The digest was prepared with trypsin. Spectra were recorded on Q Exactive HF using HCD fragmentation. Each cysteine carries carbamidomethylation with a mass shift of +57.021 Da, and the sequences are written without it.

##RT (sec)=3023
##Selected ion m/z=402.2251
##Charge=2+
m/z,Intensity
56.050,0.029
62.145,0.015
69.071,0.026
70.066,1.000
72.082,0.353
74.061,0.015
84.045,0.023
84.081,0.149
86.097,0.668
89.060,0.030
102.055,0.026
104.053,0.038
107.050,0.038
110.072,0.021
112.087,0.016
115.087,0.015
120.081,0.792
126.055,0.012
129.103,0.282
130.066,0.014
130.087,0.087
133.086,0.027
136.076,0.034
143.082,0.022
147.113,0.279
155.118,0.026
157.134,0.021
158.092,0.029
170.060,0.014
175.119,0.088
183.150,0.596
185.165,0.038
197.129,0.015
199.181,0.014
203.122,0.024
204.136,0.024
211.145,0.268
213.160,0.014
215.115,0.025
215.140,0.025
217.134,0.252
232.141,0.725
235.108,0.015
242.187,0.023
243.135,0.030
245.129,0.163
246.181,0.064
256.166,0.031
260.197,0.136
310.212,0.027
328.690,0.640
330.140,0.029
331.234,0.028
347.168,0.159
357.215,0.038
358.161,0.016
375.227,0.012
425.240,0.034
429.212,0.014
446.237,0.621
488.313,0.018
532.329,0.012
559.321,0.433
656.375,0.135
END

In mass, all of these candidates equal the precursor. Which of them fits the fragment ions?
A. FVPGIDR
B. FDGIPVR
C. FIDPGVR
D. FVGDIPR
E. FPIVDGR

The answer is E. b and y ions matched to peaks: 3 for A, 3 for B, 3 for C, 3 for D and 8 for E.

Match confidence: 0.99
Assignments: 70.066: Imm-P, 72.082: Imm-V, 86.097: Imm-L/I, 112.087: Imm-R-NH3, 120.081: Imm-F, 158.092: y1-NH3, 175.119: y1, 183.150: int PI-CO, 185.165: int IV-CO, 211.145: int PI, 213.160: int IV, 215.115: y2-NH3, 217.134: a2, 232.141: y2, 245.129: b2, 310.212: int PIV, 328.690: y6++, 330.140: y3-NH3, 347.168: y3, 425.240: int PIVD, 429.212: y4-NH3, 446.237: y4, 559.321: y5, 656.375: y6